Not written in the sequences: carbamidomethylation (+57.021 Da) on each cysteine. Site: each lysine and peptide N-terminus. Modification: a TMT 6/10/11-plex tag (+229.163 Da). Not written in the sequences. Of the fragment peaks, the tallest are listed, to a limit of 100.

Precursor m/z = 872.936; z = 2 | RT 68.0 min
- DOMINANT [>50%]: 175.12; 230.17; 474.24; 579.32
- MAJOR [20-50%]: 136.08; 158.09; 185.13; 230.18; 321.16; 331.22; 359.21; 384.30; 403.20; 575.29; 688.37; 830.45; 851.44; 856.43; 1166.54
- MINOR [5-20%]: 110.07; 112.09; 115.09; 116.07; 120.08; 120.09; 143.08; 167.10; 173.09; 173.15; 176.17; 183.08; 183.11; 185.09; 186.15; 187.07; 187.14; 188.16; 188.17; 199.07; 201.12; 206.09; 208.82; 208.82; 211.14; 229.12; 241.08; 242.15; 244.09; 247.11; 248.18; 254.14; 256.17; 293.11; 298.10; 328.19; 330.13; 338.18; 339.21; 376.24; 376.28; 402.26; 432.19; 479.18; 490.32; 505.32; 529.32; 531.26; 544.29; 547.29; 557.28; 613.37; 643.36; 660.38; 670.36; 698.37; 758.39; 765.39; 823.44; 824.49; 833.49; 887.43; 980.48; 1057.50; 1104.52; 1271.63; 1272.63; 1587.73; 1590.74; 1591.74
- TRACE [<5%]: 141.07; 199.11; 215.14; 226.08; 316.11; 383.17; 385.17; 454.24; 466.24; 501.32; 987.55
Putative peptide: EDTIYEADLQYR
Posterior probability: 99%
PTMs: only the fixed ones; Formula: C74[13C]4H118N17[15N]O27; Explained intensity: 55%; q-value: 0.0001; Residues the ladder does not order: A7-D8
Identified fragments: cleaved tag (230.17), y4 (579.32), y1 (175.12), b2 (474.24), immonium Y (136.08), b4 (688.37), b3 (575.29), b1 (359.21), y1-NH3 (158.09), b8 (1166.54), a1 (331.22), b5 (851.44), y2-NH3 (321.16), b6 (980.48), a4 (660.38), a3 (547.29), int. YE (293.11), y6 (765.39), y2 (338.18), int. LQ (242.15), y10 (1271.63), immonium R-NH3 (112.09), int. YEAD (479.18), int. AD (187.07), int. EAD-H2O (298.10), y8 (1057.50), b4-H2O (670.36), int. DL (229.12), b3-H2O (557.28), a5 (823.44), int. TI-CO (187.14), int. DL-CO (201.12), int. EAD (316.11), y3 (466.24), int. TI (215.14)
Probable co-eluting peptide: EQGVDENETLLLR, 2+, precursor 872.97. Ions: b3 (544.29), b4 (643.36), b5 (758.39), b6 (887.43), y8 (987.55)

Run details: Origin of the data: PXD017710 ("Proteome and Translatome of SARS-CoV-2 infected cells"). The sample material stems from Homo sapiens. Sample conditions: run type: fraction series; material: cells; fraction: 1. Cleavage enzyme: trypsin. Instrument used: Q Exactive HF. Fragmentation used: HCD.